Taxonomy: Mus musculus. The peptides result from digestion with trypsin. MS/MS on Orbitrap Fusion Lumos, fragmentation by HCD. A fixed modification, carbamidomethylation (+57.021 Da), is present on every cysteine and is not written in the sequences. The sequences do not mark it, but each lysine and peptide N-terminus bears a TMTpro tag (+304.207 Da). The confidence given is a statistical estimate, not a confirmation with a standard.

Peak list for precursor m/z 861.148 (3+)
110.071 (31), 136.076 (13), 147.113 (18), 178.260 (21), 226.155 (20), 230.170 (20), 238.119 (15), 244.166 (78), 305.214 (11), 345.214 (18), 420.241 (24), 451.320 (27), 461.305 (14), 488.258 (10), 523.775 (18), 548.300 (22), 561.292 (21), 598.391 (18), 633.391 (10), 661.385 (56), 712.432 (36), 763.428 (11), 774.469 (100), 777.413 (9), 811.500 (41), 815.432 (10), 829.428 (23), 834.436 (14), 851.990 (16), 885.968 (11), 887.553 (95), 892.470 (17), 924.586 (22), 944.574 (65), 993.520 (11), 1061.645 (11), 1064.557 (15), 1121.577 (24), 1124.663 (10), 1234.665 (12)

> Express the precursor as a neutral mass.
Take the m/z, subtract 1.00728, multiply what remains by 3, and you get 2580.422 Da.

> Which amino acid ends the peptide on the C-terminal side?
Lysine, written K.

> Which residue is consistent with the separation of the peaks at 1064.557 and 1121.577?
Here the gap is 57.020, a match for glycine (G) with its residue mass of 57.021.

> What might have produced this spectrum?
GVSSQETAGIGASAHLVNFK, probability 99%

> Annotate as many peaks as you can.
110.07 is imm. H, 305.21 is intact tag, 451.32 is y1, 461.31 is b2, 598.39 is y2, 712.43 is y3, 763.43 is b5, 811.50 is y4, 829.43 is b15++, 885.97 is b16++, 892.47 is b6, 924.59 is y5, 993.52 is b7, 1061.65 is y6, 1064.56 is b8, 1121.58 is b9, 1234.67 is b10

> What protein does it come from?
Nicotinamide phosphoribosyltransferase (Nampt, Q99KQ4), residues 197 to 216.

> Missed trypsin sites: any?
Zero.

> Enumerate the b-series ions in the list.
b2, b5, b6, b7, b8, b9, b10, b15 and b16.

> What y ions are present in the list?
y1, y2, y3, y4, y5 and y6.